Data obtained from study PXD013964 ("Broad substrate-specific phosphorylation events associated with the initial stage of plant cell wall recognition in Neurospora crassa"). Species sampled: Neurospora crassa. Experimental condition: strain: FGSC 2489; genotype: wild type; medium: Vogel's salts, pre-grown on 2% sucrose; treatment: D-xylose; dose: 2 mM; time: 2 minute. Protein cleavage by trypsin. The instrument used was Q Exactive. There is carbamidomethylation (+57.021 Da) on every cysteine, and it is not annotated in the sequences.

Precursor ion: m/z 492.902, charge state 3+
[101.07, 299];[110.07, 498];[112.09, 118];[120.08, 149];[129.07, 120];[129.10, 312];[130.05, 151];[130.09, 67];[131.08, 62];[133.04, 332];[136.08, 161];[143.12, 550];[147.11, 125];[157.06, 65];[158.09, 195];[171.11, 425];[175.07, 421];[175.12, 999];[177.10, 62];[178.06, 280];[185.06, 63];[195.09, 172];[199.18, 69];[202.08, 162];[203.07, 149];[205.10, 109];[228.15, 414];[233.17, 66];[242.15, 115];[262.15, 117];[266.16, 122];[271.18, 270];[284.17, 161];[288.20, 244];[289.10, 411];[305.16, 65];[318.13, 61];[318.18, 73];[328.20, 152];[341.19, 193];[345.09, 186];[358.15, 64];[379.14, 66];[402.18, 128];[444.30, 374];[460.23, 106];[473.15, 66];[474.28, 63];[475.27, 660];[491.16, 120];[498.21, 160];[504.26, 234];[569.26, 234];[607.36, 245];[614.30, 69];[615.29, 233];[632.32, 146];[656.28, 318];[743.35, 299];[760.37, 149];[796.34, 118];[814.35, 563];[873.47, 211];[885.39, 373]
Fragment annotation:
- 147.11: y1 +K
- 284.17: y2 +H
- 341.19: y3 +G
- 504.26: y4 +Y
- 632.32: y5 +Q
- 760.37: y6 +Q
- 873.47: y7 +I
- 203.07: b2 +DS
- 491.16: b4 +CQ
- 129.10: y1-H2O
- 130.09: y1-NH3
- 266.16: y2-H2O
- 615.29: y5-NH3
- 743.35: y6-NH3
- 185.06: b2-H2O
- 345.09: b3-H2O
- 473.15: b4-H2O
- 175.07: a2
- 358.15: internal-YGH
- 402.18: internal-CQI
- 101.07: immonium Q
- 110.07: immonium H
- 133.04: immonium C(cam)
- 136.08: immonium Y
Suggested sequence: DSCQIIQQYGHK [near certain]
PTMs: only the fixed ones; Elemental formula: C62H97N19O21S; Theoretical neutral mass: 1475.6827 Da; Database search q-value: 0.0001; From protein: Histidine phosphotransferase-1 (hpt-1, V5IQ72); Position in protein: 99-110; Organism: Neurospora crassa; Precursor neutral mass: 1475.684 Da; Residues whose order the peaks leave open: D1-S2, C3-Q4